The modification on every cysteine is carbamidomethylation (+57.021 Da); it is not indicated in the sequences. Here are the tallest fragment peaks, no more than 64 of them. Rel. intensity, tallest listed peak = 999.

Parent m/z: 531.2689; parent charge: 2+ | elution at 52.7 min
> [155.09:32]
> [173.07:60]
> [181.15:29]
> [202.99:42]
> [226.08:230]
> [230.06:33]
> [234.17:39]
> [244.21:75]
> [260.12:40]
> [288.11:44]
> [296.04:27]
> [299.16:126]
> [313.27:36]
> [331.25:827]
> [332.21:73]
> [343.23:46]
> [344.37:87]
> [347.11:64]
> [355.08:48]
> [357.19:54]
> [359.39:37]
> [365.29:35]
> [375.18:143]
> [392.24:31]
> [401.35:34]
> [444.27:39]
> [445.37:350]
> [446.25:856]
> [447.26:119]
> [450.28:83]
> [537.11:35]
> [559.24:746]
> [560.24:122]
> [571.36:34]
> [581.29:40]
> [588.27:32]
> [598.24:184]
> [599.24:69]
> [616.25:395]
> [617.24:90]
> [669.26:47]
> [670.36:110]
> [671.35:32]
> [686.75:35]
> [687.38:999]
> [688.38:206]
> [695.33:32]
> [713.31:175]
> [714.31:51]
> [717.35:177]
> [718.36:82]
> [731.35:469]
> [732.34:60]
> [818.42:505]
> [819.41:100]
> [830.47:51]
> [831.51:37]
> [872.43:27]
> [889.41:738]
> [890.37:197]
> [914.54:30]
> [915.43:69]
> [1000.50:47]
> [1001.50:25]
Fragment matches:
y6: 687.38
y4: 446.25
y3: 331.25
y5: 559.24
y8: 889.41
y7: 818.42
b7: 731.35
b6: 616.25
y8++: 445.37
b3-H2O: 226.08
y6 iso1: 688.38
y8 iso1: 890.37
b6-H2O: 598.24
b7-H2O: 713.31
b4: 375.18
y5 iso1: 560.24
y4 iso1: 447.26
y6-NH3: 670.36
y7 iso1: 819.41
b6 iso1: 617.24
y6++: 344.37
b3: 244.21
b9: 915.43
a4: 347.11
b7 iso1: 732.34
b2: 173.07
b4-H2O: 357.19
y2: 234.17
y3-H2O: 313.27
b2-H2O: 155.09
y6-NH3 iso1: 671.35
y8-NH3: 872.43
Possible identities:
* ATAMQIDPSK | 0.99
Elemental formula: C44H76N12O16S | Mass error: +0.9 ppm | Matched intensity: 84% | Backbone bonds with an ion: 8 of 9 | Protein match: LemA family protein (B9G79_12725, A0A1Z3NA67) | Taxon: Bdellovibrio bacteriovorus | Observed mass: 1060.523 Da

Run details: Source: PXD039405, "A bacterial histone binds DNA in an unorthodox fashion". Conditions of this sample: organism: Bdellovibrio bacteriovorus; material: cells; extract: sucrose gradient top fraction (soluble cytosolic proteins); method: LTQ Orbitrap Velos, CID, 120 min stepped gradient. The digest was prepared with trypsin. Fragmentation was done with CID. The fragment scans are low resolution (about ±0.5 m/z).